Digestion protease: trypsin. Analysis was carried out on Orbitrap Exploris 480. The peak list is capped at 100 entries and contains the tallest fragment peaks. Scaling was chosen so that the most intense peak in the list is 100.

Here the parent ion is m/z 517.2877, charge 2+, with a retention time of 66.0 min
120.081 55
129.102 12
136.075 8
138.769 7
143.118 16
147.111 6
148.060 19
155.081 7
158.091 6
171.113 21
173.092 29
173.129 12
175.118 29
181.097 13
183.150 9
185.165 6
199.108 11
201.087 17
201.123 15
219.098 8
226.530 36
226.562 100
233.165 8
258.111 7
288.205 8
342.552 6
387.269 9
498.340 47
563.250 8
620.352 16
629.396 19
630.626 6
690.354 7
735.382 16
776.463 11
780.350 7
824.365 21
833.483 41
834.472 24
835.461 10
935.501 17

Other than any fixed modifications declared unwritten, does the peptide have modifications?
No modifications to list.

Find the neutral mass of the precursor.
1032.561 Da, i.e. (m/z − 1.00728) × 2.

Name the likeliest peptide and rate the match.
AEGFLEVIR - firm

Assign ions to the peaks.
120.081 is imm. F; 833.483 is y7; 175.118 is y1; 173.092 is a2; 629.396 is y5; 201.087 is b2; 776.463 is y6; 387.269 is y3; 288.205 is y2; 258.111 is b3; 158.091 is y1-NH3

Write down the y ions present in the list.
y1, y2, y3, y5, y6 and y7.